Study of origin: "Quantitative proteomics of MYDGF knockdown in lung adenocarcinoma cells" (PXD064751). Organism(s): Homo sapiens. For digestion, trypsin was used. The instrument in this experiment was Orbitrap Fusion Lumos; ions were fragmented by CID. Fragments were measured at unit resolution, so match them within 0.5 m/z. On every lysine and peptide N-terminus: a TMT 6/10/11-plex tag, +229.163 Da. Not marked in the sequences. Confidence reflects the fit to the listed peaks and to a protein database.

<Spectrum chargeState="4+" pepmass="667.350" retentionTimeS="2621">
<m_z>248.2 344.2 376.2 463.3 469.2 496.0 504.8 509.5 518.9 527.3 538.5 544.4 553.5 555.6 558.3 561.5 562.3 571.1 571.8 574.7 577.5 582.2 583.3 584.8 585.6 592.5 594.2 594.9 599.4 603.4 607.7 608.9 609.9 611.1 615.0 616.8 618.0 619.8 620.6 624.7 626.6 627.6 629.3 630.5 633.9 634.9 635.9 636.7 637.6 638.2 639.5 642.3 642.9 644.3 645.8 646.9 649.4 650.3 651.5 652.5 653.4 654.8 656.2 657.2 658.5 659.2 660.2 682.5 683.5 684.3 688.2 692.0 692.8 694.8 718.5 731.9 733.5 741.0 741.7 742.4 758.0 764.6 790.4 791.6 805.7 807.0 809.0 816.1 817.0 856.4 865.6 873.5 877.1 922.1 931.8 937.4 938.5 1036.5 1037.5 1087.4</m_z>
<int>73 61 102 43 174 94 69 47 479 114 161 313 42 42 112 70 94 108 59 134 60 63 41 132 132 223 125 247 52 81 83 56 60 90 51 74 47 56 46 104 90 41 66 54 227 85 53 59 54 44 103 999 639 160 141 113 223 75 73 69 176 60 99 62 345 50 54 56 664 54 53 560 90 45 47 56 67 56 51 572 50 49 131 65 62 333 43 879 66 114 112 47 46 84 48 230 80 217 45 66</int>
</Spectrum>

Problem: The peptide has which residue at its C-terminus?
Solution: K, that is, lysine.

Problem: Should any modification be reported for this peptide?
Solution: Affirmative: oxidation on M3.

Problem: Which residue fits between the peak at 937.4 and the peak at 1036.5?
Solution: Gap of 99.1 observed, consistent with residue mass 99.1 for valine (V).

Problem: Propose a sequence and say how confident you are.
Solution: {"NAM[Oxidation]LDFVFTVDDPVAWHSK": "very high"}

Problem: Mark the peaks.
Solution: 344.2 b1, 376.2 y1, 463.3 y2, 518.9 b7++, 527.3 y7++, 544.4 y12+++ or b3-H2O, 562.3 b3, 584.8 y8++, 626.6 y14+++, 642.3 y9++, 683.5 b10-H2O++, 692.0 y10++, 692.8 b10++, 742.4 y11++, 790.4 b5, 807.0 y12-H2O++ or b12++, 816.1 y12++, 865.6 y13++, 937.4 b6, 1036.5 b7, 1037.5 b7 isotope

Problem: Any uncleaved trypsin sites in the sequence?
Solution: There are none.

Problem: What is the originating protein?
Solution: Phosphatidate cytidylyltransferase, mitochondrial (TAMM41, Q96BW9), residues 46 to 64.